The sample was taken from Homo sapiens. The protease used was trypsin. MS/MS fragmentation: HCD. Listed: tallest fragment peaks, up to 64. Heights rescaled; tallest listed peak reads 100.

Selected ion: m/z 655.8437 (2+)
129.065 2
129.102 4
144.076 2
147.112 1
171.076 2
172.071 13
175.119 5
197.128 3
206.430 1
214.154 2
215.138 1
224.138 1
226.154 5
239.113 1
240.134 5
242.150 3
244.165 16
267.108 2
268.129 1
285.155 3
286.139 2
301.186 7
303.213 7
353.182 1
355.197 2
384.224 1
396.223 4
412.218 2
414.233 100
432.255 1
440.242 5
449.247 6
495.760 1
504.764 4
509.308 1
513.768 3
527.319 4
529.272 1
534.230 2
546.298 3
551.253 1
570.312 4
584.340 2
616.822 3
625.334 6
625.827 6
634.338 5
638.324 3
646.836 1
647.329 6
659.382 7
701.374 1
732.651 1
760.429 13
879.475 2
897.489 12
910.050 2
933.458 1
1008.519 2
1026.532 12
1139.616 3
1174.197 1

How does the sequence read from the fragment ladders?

From precursor m/z 655.8437 and charge 2+, the neutral mass comes to 1309.673 Da.

y ions read from the C-terminal end; the starting point is water plus a proton (19.018):
y1 175.119: +156.101 = R
y2 303.213: +128.094 = K
y3 432.255: +129.042 = E
y4 546.298: +114.043 = N
y5 659.382: +113.084 = L/I
y6 760.429: +101.047 = T
y7 897.489: +137.060 = H
y8 1026.532: +129.043 = E
y9 1139.616: +113.084 = L/I
From the last y ion to the intact peptide (MH+): 171.06 = a mass that would fit G + N

For the b series, read from the N-terminus and start from a proton (1.007):
b ion 172.071: +171.064 = a mass that would fit G + N
b ion 285.155: +113.084 = L/I
b ion 551.253: +266.098 = a mass that would fit E + H

Together the steps give (171.064 Da)LEHTLNEKR, with each open stretch written as its mass. Any L could be I.

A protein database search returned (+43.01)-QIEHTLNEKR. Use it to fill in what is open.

171.064: (+43.01)-Q, 171.064 by calculation
Calculated mass 1309.674 Da; observed 1309.673 Da.

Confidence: 0.99
Ion assignments: 175.119 is y1; 303.213 is y2; 432.255 is y3; 546.298 is y4; 659.382 is y5; 760.429 is y6; 897.489 is y7; 449.247 is y7++; 1026.532 is y8; 513.768 is y8++; 1139.616 is y9; 570.312 is y9++; 172.071 is b1; 285.155 is b2; 551.253 is b4; 529.272 is y4-NH3; 879.475 is y7-H2O; 440.242 is y7-H2O++; 1008.519 is y8-H2O; 504.764 is y8-H2O++; 268.129 is b2-NH3; 534.230 is b4-NH3; 144.076 is a1; 646.836 is precursor-H2O++; 647.329 is precursor-NH3++